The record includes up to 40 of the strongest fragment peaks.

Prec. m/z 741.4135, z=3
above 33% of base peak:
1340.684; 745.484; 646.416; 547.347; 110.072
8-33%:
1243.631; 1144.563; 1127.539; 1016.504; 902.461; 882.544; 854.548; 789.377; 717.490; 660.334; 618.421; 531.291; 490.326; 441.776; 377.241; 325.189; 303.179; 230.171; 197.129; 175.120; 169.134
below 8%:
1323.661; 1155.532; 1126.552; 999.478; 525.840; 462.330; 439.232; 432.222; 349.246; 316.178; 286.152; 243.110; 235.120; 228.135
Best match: [TMT6plex]-FIGVVHPVQNLEEVEQR
How sure: secure, 99%
Precursor error: +5.8 ppm
Intensity explained: 98%
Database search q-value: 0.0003
From protein: YigZ family protein (Dhaf_3065, B8G027)
Location: 22-38
Organism: Desulfitobacterium hafniense
Measured neutral mass: 2221.219 Da
Order taken from the database: none
Assignments:
175.120,y1
303.179,y2
432.222,y3
531.291,y4
660.334,y5
789.377,y6
902.461,y7
1016.504,y8
1144.563,y9
1243.631,y10
1340.684,y11
377.241,b1
490.326,b2
547.347,b3
646.416,b4
745.484,b5
882.544,b6
441.776,b6^2
286.152,y2-NH3
999.478,y8-NH3
1126.552,y9-H2O
1127.539,y9-NH3
1323.661,y11-NH3
349.246,a1
462.330,a2
618.421,a4
717.490,a5
854.548,a6
169.134,PV-CO internal
197.129,PV internal
228.135,VQ internal
235.120,HP internal
243.110,QN internal
325.189,PVQ internal
439.232,PVQN internal
110.072,Imm-H
230.171,whole tag

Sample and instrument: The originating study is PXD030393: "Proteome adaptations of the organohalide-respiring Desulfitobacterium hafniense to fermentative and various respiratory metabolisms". The sample was sourced from Desulfitobacterium hafniense DCB-2. Experimental condition: strain: DCB-2; material: cells; extract: OFF-Gel peptide fraction; fraction: 03. Digested with trypsin. Spectra were acquired by HCD fragmentation; the instrument was Orbitrap Fusion Lumos.